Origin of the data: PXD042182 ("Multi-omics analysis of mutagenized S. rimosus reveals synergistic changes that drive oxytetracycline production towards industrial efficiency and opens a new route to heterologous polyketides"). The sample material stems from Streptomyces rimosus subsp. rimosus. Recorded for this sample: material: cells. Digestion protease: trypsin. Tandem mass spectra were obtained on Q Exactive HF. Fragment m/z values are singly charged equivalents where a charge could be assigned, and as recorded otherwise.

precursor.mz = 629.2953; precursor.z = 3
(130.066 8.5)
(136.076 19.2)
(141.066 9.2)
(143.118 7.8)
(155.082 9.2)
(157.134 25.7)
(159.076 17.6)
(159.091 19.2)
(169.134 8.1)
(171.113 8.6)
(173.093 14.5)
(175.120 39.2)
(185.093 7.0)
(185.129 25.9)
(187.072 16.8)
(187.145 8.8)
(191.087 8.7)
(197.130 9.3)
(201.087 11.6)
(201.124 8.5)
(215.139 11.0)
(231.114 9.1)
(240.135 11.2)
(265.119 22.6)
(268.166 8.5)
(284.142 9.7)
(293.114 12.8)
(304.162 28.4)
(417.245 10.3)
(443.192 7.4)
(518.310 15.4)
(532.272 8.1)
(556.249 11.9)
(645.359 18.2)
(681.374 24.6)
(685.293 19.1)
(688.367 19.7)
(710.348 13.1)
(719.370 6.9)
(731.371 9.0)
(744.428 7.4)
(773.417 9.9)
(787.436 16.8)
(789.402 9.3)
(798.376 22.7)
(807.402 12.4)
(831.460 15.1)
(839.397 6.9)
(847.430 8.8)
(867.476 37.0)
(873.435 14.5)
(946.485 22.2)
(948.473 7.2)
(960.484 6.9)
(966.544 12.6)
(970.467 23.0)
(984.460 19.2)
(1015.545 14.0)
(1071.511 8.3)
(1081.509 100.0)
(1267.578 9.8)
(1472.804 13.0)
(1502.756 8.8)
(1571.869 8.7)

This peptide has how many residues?
Residue count: 16.

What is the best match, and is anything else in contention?
GEFTALGEPWLEHDER
Confidence in the match: very strong, 99%
Other candidates: -

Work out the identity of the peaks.
1081.509	y8
175.120	y1
304.162	y2
798.376	y6
159.091	imm. W
984.460	y7
685.293	y5
159.076	a2
187.072	b2
556.249	y4
1267.578	y10